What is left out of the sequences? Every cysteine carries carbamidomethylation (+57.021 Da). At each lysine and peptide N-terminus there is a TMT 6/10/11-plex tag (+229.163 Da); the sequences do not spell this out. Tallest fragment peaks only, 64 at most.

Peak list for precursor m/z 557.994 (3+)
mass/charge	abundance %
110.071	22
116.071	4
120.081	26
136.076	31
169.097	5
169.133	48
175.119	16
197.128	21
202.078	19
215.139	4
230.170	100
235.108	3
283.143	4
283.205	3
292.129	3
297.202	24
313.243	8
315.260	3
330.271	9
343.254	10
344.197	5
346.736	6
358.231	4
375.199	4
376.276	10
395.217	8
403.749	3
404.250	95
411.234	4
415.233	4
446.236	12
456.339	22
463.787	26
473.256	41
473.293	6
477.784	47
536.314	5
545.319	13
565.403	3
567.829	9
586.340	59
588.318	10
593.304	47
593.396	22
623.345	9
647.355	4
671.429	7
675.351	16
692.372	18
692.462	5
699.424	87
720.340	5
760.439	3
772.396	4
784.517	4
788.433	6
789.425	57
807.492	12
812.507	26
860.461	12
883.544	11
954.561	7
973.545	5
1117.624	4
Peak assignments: y(1) +R = 175.119, y(3) +AE = 375.199, y(4) +A = 446.236, y(5) +F = 593.304, y(6) +V = 692.372, y(7) +P = 789.425, y(7)^2 = 395.217, y(8) +A = 860.461, y(9) +L = 973.545, b(1) +Q = 358.231, b(2) +D = 473.256, b(3) +L = 586.340, b(4) +L = 699.424, b(5) +L = 812.507, b(6) +A = 883.544, y(6)-17 = 675.351, y(7)-17 = 772.396, a(4) = 671.429, a(5) = 784.517, internal AP = 169.097, internal PV-28 = 169.133, internal PV = 197.128, internal PVF = 344.197, internal APVF = 415.233, imm F = 120.081, intact tag = 230.170
Proposed sequence: QDLLLAPVFAAER
P(correct): 99%
Runners-up: none found
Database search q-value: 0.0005
Protein: Acetyl-CoA C-acetyltransferase (EU348_17870, A0A411DRD9)
Location: 301-313
Neutral mass: 1670.960 Da
Order taken from the database: A11-E12

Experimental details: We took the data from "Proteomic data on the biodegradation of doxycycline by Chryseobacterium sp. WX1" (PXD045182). The sample was taken from Chryseobacterium sp. P567. enzyme=trypsin. The peptide ions were fragmented by HCD; the mass spectrometer was Orbitrap Exploris 480.